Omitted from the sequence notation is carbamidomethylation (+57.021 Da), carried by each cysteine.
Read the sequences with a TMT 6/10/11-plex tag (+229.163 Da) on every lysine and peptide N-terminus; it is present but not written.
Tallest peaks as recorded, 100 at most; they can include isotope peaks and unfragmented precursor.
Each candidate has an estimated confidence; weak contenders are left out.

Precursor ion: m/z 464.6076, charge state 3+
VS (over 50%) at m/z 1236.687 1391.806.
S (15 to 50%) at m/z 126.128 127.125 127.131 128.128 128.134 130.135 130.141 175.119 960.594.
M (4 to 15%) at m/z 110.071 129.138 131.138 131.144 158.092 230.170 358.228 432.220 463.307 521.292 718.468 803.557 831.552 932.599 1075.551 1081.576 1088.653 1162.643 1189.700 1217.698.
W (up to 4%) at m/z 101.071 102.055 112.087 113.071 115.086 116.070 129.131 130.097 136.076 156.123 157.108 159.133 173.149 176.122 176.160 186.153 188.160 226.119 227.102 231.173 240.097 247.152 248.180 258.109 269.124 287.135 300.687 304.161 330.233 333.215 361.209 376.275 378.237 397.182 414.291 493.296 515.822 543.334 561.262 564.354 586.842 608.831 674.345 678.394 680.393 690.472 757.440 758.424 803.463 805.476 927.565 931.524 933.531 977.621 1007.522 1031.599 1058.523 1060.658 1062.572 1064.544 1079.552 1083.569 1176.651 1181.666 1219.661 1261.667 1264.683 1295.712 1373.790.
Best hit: MKLEQER
Certainty: confident, 99%
Not ruled out: none in contention
Elemental formula: C54[13C]8H108N14[15N]2O17S | Calculated monoisotopic mass: 1390.8008 Da | Bonds covered: 6 of 6 | Protein match: Arginine and glutamate-rich protein 1 (ARGLU1, Q9NWB6) | Location: 238-244 | Species: Homo sapiens | Neutral mass: 1390.801 Da | Stretches of unproven order: none
Annotated peaks: 101.07 [Q immonium]; 102.06 [E immonium]; 112.09 [R-NH3 immonium]; 126.13 [reporter ion]; 127.13 [reporter ion]; 127.13 [reporter ion]; 128.13 [reporter ion]; 128.13 [reporter ion]; 129.13 [reporter ion]; 129.14 [reporter ion]; 130.14 [reporter ion]; 130.14 [reporter ion]; 131.14 [reporter ion]; 131.14 [reporter ion]; 157.11 [y1-H2O+]; 158.09 [y1-NH3+]; 175.12 [y1+]; 176.12 [y1+ 13C]; 230.17 [whole tag]; 231.17 [whole tag 13C]; 287.14 [y2-NH3+]; 304.16 [y2+]; 333.22 [a1+]; 361.21 [b1+]; 432.22 [y3+]; 561.26 [y4+]; 674.35 [y5+]; 690.47 [a2+]; 718.47 [b2+]; 803.56 [a3+]; 831.55 [b3+]; 932.60 [a4+]; 960.59 [b4+]; 1031.60 [y6+]; 1060.66 [a5+]; 1088.65 [b5+]; 1189.70 [a6+]; 1217.70 [b6+]; 1391.81 [precursor+]

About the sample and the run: The sample analysed here came from Homo sapiens. Conditions of this sample: material: esophageal biopsy; multiplexed: Barrett's esophagus, paired adjacent normal and non-Barrett's control biopsies. Proteolysis was carried out with trypsin. Run on Q Exactive HF-X. Processing: isotope clusters collapsed and converted to charge 1; other peaks left as measured.